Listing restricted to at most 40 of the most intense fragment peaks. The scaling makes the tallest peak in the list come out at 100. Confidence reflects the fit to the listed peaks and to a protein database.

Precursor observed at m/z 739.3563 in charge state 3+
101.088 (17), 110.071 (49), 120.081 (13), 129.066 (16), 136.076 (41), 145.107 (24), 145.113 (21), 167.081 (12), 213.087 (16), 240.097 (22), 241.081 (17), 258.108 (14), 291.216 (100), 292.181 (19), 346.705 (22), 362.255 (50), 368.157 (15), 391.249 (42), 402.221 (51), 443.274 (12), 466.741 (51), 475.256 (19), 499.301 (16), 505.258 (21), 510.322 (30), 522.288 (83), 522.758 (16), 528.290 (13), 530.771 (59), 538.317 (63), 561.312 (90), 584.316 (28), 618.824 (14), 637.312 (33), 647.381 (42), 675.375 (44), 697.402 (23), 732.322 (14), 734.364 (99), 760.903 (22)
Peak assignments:
| m/z | ion |
|---|---|
| 291.22 | y1 |
| 362.26 | y2 |
| 522.29 | y3 |
| 637.31 | y4 |
| 734.36 | y5 |
| 292.18 | b1 |
| 391.25 | b2 |
| 538.32 | b3 |
| 675.38 | b4 |
| 402.22 | b5^2 |
| 466.74 | b6^2 |
| 530.77 | b7^2 |
| 505.26 | y3-NH3 |
| 510.32 | a3 |
| 647.38 | a4 |
| 213.09 | internal-PD |
| 240.10 | internal-QE-H2O |
| 258.11 | internal-QE |
| 110.07 | imm. H |
| 120.08 | imm. F |
| 136.08 | imm. Y |
Likeliest peptide: (itraq4)-FVFHQEQVYC(cam)PDC(cam)AK(itraq4) (0.99)
Modified residues: an iTRAQ 4-plex tag on the N-terminus, carbamidomethylation on C10, carbamidomethylation on C13 and an iTRAQ 4-plex tag on K15; Elemental formula: C94[13C]6H146N24[15N]2O27S2; Error: +1.6 ppm; Bond coverage: 12 of 14; Neutral mass: 2215.047 Da

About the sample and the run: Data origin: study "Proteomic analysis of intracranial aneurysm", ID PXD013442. Sampled organism(s): Homo sapiens. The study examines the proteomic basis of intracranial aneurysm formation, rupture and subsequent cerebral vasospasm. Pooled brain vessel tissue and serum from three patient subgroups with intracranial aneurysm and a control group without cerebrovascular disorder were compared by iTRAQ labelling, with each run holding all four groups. Sample conditions: material: brain vessel tissue; groups in itraq mix: control and three intracranial aneurysm subgroups (pooled). Protein digestion was performed with trypsin. Spectra from LTQ Orbitrap, fragmentation method HCD.